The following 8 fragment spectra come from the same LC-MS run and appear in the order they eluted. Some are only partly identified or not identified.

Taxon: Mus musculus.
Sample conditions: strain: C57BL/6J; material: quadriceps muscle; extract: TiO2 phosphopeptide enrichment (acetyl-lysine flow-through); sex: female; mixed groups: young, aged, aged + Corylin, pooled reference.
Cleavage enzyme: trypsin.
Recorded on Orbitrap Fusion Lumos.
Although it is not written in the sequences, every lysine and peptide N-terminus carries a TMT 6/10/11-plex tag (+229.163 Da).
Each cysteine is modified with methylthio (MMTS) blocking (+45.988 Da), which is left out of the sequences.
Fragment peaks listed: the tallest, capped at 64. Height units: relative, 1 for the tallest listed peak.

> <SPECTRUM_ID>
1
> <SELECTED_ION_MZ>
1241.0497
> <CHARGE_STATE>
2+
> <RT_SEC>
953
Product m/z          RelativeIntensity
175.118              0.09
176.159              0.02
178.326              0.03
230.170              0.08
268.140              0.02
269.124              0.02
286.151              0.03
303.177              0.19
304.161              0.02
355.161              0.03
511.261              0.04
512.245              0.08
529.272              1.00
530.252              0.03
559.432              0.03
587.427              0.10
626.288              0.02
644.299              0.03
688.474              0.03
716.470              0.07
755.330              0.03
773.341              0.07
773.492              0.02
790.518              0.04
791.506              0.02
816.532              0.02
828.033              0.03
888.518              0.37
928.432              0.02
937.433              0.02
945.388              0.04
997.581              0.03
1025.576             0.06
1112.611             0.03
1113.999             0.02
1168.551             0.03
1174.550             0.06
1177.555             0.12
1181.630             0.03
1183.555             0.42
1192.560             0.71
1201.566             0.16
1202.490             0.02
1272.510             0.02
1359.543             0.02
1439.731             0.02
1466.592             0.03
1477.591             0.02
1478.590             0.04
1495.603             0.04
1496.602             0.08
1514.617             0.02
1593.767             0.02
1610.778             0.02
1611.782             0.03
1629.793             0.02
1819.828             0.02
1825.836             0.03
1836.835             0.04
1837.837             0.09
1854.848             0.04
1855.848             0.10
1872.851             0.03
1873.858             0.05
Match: KEGDHSS(ph)QEGDEDPEQR (fairly high, 95%)
Modifications: phosphorylation on S7 | Elemental formula: C91[13C]8H156N27[15N]2O43P | Matched intensity: 52% | Bonds covered: 13 of 16 | Protein match: Histidine-rich calcium-binding protein (Hrc, Q9WVE4) | Residues: 522-538 | Order not shown by the fragments: Q8-E9, G10-D11, P14-E15
Fragment annotation:
| m/z | ion |
|---|---|
| 175.118 | y1 |
| 303.177 | y2 |
| 529.272 | y4 |
| 644.299 | y5 |
| 773.341 | y6 |
| 945.388 | y8 |
| 1202.490 | y10 |
| 587.427 | b1 |
| 716.470 | b2 |
| 773.492 | b3 |
| 888.518 | b4 |
| 1025.576 | b5 |
| 1112.611 | b6 |
| 286.151 | y2-NH3 |
| 511.261 | y4-H2O |
| 512.245 | y4-NH3 |
| 626.288 | y5-H2O |
| 755.330 | y6-H2O |
| 1495.603 | y13-H3PO4 |
| 1181.630 | b7-H3PO4 |
| 1610.778 | b11-H3PO4 |
| 1854.848 | b13-H3PO4 |
| 559.432 | a1 |
| 688.474 | a2 |
| 997.581 | a5 |
| 355.161 | internal PEQ |
| 230.170 | whole tag |
| 1611.782 | b11-H3PO4 M+1 |

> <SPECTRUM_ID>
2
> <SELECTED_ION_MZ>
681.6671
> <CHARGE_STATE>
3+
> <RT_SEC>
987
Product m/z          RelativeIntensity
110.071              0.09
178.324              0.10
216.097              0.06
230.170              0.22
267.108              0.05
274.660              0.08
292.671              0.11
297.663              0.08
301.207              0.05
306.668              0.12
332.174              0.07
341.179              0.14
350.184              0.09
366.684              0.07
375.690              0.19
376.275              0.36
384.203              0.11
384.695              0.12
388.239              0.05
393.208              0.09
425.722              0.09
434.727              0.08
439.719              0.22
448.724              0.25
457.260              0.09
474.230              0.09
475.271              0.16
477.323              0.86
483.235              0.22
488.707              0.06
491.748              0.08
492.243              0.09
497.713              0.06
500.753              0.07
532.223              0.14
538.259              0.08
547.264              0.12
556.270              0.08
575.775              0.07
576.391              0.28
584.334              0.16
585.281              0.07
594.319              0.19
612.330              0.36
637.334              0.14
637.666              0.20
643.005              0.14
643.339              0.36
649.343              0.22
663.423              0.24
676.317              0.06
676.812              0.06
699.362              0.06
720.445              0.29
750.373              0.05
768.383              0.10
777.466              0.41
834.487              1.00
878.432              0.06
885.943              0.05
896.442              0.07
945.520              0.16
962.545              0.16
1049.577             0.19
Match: ASSHSS(ph)QSQGGGSVTK (fairly high, 95%); else ASSHS(ph)SQSQGGGSVTK (very low, 5%)
Positional isomers that this scan does not fully resolve.
Modifications: phosphorylation on S6 | Elemental formula: C74[13C]8H138N23[15N]2O33P | Matched intensity: 67% | Bonds covered: 14 of 15 | Protein match: Prelamin-A/C (Lmna, P48678) | Residues: 402-417 | Order not shown by the fragments: S6-Q7
Fragment annotation (best match):
| m/z | ion |
|---|---|
| 376.275 | y1 |
| 477.323 | y2 |
| 576.391 | y3 |
| 663.423 | y4 |
| 720.445 | y5 |
| 777.466 | y6 |
| 834.487 | y7 |
| 962.545 | y8 |
| 1049.577 | y9 |
| 301.207 | b1 |
| 388.239 | b2 |
| 475.271 | b3 |
| 612.330 | b4 |
| 306.668 | b4(2+) |
| 699.362 | b5 |
| 350.184 | b5(2+) |
| 497.713 | b7(2+) |
| 945.520 | y8-NH3 |
| 457.260 | b3-H2O |
| 594.319 | b4-H2O |
| 297.663 | b4-H2O(2+) |
| 341.179 | b5-H2O(2+) |
| 768.383 | b6-H3PO4 |
| 384.695 | b6-H3PO4(2+) |
| 896.442 | b7-H3PO4 |
| 448.724 | b7-H3PO4(2+) |
| 488.707 | b7-H2O(2+) |
| 492.243 | b8-H3PO4(2+) |
| 532.223 | b8-H2O(2+) |
| 556.270 | b9-H3PO4(2+) |
| 584.334 | a4 |
| 216.097 | internal QS |
| 110.071 | immonium H |
| 230.170 | whole tag |

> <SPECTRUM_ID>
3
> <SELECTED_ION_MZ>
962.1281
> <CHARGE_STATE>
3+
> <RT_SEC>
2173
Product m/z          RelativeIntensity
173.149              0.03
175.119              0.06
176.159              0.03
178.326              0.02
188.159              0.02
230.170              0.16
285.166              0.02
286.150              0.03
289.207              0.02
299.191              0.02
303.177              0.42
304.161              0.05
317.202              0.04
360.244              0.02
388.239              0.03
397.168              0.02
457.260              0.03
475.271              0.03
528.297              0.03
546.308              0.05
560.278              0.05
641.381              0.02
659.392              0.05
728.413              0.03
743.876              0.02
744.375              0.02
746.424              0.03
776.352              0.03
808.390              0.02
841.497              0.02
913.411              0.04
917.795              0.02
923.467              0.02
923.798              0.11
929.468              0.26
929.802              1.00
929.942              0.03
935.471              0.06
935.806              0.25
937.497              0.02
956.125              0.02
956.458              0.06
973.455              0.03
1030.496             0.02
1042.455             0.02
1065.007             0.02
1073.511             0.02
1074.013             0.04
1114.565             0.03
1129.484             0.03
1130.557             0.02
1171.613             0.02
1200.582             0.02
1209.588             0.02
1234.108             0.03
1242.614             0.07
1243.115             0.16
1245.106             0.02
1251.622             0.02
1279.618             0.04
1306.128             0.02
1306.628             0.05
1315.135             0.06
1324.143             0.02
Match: SASALSIS(ph)GGEEKSEHSEAADQR (low, 50%); else SASALS(ph)ISGGEEKSEHSEAADQR (low, 50%)
Positional isomers that this scan does not fully resolve.
Fragment annotation (best match):
| m/z | ion |
|---|---|
| 175.119 | y1 |
| 303.177 | y2 |
| 560.278 | y5 |
| 776.352 | y7 |
| 913.411 | y8 |
| 1042.455 | y9 |
| 1129.484 | y10 |
| 743.876 | y11(2+) |
| 808.390 | y12(2+) |
| 929.942 | y15(2+) |
| 317.202 | b1 |
| 388.239 | b2 |
| 475.271 | b3 |
| 546.308 | b4 |
| 659.392 | b5 |
| 746.424 | b6 |
| 285.166 | y2-H2O |
| 286.150 | y2-NH3 |
| 457.260 | b3-H2O |
| 528.297 | b4-H2O |
| 641.381 | b5-H2O |
| 728.413 | b6-H2O |
| 841.497 | b7-H2O |
| 1171.613 | b11-H3PO4 |
| 937.497 | b15-H3PO4(2+) |
| 1242.614 | b21-H3PO4(2+) |
| 289.207 | a1 |
| 360.244 | a2 |
| 929.468 | precursor-H3PO4(3+) |
| 956.125 | precursor-H2O(3+) |
| 956.458 | precursor-NH3(3+) |
| 230.170 | whole tag |
| 744.375 | y11(2+) M+1 |
| 1243.115 | b21-H3PO4(2+) M+1 |

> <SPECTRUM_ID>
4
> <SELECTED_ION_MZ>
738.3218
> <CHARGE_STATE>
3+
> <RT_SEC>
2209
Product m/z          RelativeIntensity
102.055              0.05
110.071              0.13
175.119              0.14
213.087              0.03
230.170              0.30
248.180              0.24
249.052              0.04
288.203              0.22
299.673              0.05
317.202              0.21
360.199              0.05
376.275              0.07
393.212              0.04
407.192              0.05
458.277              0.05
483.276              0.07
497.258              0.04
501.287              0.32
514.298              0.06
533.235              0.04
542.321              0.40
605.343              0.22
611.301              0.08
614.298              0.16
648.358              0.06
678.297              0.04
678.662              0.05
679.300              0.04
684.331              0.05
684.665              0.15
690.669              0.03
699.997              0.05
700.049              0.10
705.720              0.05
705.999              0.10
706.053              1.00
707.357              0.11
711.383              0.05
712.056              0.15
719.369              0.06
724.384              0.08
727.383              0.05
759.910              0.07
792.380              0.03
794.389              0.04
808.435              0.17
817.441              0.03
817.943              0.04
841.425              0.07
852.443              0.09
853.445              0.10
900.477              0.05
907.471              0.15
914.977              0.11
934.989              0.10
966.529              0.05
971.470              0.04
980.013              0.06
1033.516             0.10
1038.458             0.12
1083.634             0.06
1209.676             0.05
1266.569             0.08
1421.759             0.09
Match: GAFSDSEDIDHHS(ph)LM(ox)AR (fairly high, 90%)
Modifications: phosphorylation on S13 and oxidation on M15 | Elemental formula: C86[13C]4H139N25[15N]O35PS | Matched intensity: 14% | Bonds covered: 5 of 16 | Protein match: Isoform 3 of Titin (Ttn, A2ASS6-3) | Residues: 3429-3445 | Order not shown by the fragments: G1-D5, E7-D8, I9-D10, H11-A16
Fragment annotation:
| m/z | ion |
|---|---|
| 175.119 | y1 |
| 707.357 | b5 |
| 794.389 | b6 |
| 1038.458 | b8 |
| 1266.569 | b10 |
| 102.055 | immonium E |
| 110.071 | immonium H |
| 230.170 | whole tag |

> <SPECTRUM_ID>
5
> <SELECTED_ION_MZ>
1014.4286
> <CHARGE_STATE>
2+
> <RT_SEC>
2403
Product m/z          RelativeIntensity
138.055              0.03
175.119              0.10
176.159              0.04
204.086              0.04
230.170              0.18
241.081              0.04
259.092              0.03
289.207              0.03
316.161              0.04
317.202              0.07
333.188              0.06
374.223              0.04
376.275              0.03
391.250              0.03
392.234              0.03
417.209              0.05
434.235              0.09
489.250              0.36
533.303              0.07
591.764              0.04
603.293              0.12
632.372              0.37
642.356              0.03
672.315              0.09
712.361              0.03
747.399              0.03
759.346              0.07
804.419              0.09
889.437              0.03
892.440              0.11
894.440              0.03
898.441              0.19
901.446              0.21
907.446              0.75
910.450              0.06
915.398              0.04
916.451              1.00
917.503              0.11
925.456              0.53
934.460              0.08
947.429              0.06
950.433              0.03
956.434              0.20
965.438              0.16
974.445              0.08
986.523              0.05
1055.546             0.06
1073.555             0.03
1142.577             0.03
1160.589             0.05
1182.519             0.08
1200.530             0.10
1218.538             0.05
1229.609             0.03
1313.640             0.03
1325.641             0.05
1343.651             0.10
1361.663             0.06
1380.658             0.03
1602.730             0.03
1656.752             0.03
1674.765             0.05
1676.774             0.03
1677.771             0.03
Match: SGDNS(ph)SSS(ph)LGDVVTGTR (fairly high, 85%); else SGDNS(ph)SS(ph)SLGDVVTGTR (very low, 10%)
Positional isomers that this scan does not fully resolve.
Modifications: phosphorylation on S5 and phosphorylation on S8 | Elemental formula: C71[13C]4H129N22[15N]O38P2 | Matched intensity: 33% | Bonds covered: 12 of 16 | Protein match: Voltage-dependent L-type calcium channel subunit beta-1 (Cacnb1, Q8R3Z5) | Residues: 186-202 | Order not shown by the fragments: S5-S8, G15-T16
Fragment annotation (best match):
| m/z | ion |
|---|---|
| 175.119 | y1 |
| 333.188 | y3 |
| 434.235 | y4 |
| 533.303 | y5 |
| 632.372 | y6 |
| 747.399 | y7 |
| 804.419 | y8 |
| 917.503 | y9 |
| 317.202 | b1 |
| 374.223 | b2 |
| 489.250 | b3 |
| 603.293 | b4 |
| 316.161 | y3-NH3 |
| 417.209 | y4-NH3 |
| 986.523 | y10-H3PO4 |
| 1073.555 | y11-H3PO4 |
| 1160.589 | y12-H3PO4 |
| 672.315 | b5-H3PO4 |
| 759.346 | b6-H3PO4 |
| 289.207 | a1 |
| 965.438 | precursor-H3PO4(2+) |
| 230.170 | whole tag |

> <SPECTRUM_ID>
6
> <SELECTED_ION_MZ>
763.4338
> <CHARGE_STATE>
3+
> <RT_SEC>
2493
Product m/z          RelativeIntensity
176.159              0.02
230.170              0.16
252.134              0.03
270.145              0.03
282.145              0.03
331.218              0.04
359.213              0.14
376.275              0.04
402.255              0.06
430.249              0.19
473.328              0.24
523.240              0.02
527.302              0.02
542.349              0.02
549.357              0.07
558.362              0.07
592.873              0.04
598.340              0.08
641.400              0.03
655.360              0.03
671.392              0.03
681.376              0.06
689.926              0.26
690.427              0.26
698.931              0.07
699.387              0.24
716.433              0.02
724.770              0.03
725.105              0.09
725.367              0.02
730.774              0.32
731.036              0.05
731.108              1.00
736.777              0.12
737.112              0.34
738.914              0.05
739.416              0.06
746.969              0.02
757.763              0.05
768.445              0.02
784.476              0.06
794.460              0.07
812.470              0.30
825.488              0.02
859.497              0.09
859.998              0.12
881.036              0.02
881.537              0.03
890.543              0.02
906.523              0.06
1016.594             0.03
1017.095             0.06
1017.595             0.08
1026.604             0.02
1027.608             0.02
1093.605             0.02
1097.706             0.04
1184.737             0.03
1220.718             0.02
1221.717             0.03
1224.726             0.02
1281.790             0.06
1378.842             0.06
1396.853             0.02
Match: EAPATLPPSPTKS(ph)PK (fairly high, 90%); else EAPATLPPSPT(ph)KSPK (very low, 5%)
Positional isomers that this scan does not fully resolve.
Modifications: phosphorylation on S13 | Elemental formula: C92[13C]12H174N20[15N]3O31P | Matched intensity: 60% | Bonds covered: 9 of 14 | Protein match: Nascent polypeptide-associated complex subunit alpha, muscle-specific form (Naca, P70670) | Residues: 1571-1585 | Order not shown by the fragments: P7-S9, P10-S13
Fragment annotation (best match):
| m/z | ion |
|---|---|
| 376.275 | y1 |
| 473.328 | y2 |
| 738.914 | y9(2+) |
| 359.213 | b1 |
| 430.249 | b2 |
| 527.302 | b3 |
| 598.340 | b4 |
| 699.387 | b5 |
| 812.470 | b6 |
| 1093.605 | b9 |
| 542.349 | y3-H3PO4 |
| 1097.706 | y6-H3PO4 |
| 549.357 | y6-H3PO4(2+) |
| 1184.737 | y7-H3PO4 |
| 592.873 | y7-H3PO4(2+) |
| 1281.790 | y8-H3PO4 |
| 641.400 | y8-H3PO4(2+) |
| 1378.842 | y9-H3PO4 |
| 689.926 | y9-H3PO4(2+) |
| 881.036 | y13-H3PO4(2+) |
| 681.376 | b5-H2O |
| 794.460 | b6-H2O |
| 859.497 | b13-H3PO4(2+) |
| 331.218 | a1 |
| 402.255 | a2 |
| 671.392 | a5 |
| 784.476 | a6 |
| 730.774 | precursor-H3PO4(3+) |
| 757.763 | precursor-NH3(3+) |
| 252.134 | internal PAT-H2O |
| 270.145 | internal PAT |
| 282.145 | internal PPS |
| 230.170 | whole tag |
| 690.427 | y9-H3PO4(2+) M+1 |
| 739.416 | y9(2+) M+1 |
| 859.998 | b13-H3PO4(2+) M+1 |
| 881.537 | y13-H3PO4(2+) M+1 |

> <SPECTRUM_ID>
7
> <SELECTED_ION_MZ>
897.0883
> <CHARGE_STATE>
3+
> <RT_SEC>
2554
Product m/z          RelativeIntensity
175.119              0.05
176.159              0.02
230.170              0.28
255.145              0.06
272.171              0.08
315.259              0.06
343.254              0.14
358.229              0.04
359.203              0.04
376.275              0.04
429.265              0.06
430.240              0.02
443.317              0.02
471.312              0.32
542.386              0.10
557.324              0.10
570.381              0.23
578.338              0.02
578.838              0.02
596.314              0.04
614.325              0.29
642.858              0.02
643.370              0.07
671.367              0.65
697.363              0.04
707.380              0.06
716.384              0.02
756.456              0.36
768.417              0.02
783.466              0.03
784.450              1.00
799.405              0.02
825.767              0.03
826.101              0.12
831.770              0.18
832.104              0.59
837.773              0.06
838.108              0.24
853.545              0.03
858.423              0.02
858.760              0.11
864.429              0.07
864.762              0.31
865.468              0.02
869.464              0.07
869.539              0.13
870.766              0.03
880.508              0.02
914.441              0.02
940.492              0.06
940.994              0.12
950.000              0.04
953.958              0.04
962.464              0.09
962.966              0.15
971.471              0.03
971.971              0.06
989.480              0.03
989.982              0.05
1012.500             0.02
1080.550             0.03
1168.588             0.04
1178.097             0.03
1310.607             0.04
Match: LQVPGGDS(ph)DEETKT(ph)PSASPR (fairly high, 95%)
Modifications: phosphorylation on S8 and phosphorylation on T14 | Elemental formula: C101[13C]8H181N27[15N]2O45P2 | Matched intensity: 29% | Bonds covered: 8 of 19 | Protein match: Obscurin (Obscn, A2AAJ9) | Residues: 6505-6524 | Order not shown by the fragments: P4-T14, P15-S16
Fragment annotation:
| m/z | ion |
|---|---|
| 175.119 | y1 |
| 272.171 | y2 |
| 359.203 | y3 |
| 430.240 | y4 |
| 614.325 | y6 |
| 343.254 | b1 |
| 471.312 | b2 |
| 570.381 | b3 |
| 255.145 | y2-NH3 |
| 596.314 | y6-H2O |
| 697.363 | y7-H3PO4 |
| 578.338 | y9-H3PO4(2+) |
| 642.858 | y10-H3PO4(2+) |
| 707.380 | y11-H3PO4(2+) |
| 1080.550 | b9-H3PO4 |
| 989.480 | b14-H3PO4(2+) |
| 315.259 | a1 |
| 443.317 | a2 |
| 542.386 | a3 |
| 864.429 | precursor-H3PO4(3+) |
| 230.170 | whole tag |
| 578.838 | y9-H3PO4(2+) M+1 |
| 989.982 | b14-H3PO4(2+) M+1 |

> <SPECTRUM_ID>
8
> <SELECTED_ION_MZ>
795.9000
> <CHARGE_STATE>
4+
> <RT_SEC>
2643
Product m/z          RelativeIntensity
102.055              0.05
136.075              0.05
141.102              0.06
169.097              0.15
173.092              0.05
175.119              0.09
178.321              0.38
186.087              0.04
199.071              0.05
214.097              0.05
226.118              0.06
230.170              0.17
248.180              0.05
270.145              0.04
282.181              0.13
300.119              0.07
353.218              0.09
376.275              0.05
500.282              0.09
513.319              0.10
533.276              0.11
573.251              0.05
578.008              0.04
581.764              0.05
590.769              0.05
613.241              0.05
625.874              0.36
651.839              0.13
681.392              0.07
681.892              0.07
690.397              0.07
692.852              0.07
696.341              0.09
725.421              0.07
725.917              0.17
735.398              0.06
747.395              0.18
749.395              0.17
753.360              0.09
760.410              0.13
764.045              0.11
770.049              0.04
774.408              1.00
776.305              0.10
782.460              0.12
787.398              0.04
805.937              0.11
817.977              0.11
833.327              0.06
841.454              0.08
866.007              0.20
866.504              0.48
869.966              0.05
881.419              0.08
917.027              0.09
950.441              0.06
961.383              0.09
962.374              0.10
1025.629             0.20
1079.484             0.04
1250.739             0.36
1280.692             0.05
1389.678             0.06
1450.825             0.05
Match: TSDYGQS(ph)ETATPALAQPQPAKPVER (low, 60%); else TS(ph)DYGQSETATPALAQPQPAKPVER (very low, 10%); else TSDYGQSET(ph)ATPALAQPQPAKPVER (very low, 5%); else TSDYGQSETAT(ph)PALAQPQPAKPVER (very low, 5%)
Positional isomers that this scan does not fully resolve.
Fragment annotation (best match):
| m/z | ion |
|---|---|
| 175.119 | y1 |
| 500.282 | y4 |
| 1025.629 | y7 |
| 513.319 | y7(2+) |
| 1250.739 | y9 |
| 625.874 | y9(2+) |
| 725.421 | y11(2+) |
| 866.007 | y14(2+) |
| 533.276 | b3 |
| 696.341 | b4 |
| 753.360 | b5 |
| 881.419 | b6 |
| 1389.678 | b22(2+) |
| 681.392 | y10-NH3(2+) |
| 950.441 | b7-H3PO4 |
| 1079.484 | b8-H3PO4 |
| 270.145 | internal ATP |
| 282.181 | internal PAL |
| 353.218 | internal PALA |
| 102.055 | immonium E |
| 136.075 | immonium Y |
| 230.170 | whole tag |
| 681.892 | y10-NH3(2+) M+1 |